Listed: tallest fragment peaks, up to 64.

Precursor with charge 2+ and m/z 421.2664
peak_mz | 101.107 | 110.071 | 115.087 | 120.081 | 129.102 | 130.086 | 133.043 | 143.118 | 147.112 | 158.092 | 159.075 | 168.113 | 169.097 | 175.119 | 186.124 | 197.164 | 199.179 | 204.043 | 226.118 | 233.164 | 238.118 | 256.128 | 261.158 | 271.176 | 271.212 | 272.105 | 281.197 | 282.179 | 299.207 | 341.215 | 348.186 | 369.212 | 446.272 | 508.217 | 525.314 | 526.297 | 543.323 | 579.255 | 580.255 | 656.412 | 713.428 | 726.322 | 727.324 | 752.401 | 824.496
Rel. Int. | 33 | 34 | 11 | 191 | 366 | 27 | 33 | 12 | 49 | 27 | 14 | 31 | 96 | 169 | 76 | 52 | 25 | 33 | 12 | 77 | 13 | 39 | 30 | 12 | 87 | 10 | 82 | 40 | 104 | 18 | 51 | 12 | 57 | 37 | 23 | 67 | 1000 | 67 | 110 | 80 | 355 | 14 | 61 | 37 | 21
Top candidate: KGIPSALR, 0.99
Modified residues: none; Molecular formula: C37H68N12O10; Theoretical neutral mass: 840.5181 Da; Bond coverage: 5 of 7; Protein match: Carabin (TBC1D10C, Q8IV04); Position in protein: 91-98; Measured neutral mass: 840.518 Da; Order taken from the database: S5-L7
Matched peaks:
101.11: a1
158.09: y1-NH3
159.08: internal SA
168.11: b2-H2O
169.10: b2-NH3
175.12: y1
186.12: b2
238.12: internal PSA-H2O
256.13: internal PSA
271.18: y2-NH3
271.21: a3
281.20: b3-H2O
282.18: b3-NH3
299.21: b3
369.21: internal IPSA
446.27: y4
525.31: y5-H2O
526.30: y5-NH3
543.32: y5
656.41: y6
713.43: y7

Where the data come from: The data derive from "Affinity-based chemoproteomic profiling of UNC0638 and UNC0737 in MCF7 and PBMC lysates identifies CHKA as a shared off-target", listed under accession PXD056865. Sample: Homo sapiens. Recorded for this sample: strain: peripheral blood mononuclear cells; material: whole cell lysate; extract: affinity pull-down on immobilised UNC0965 (biotinylated UNC0638). Proteolytic enzyme: trypsin. Data acquired on Q Exactive. Note that fragments of known charge are reported as if singly charged.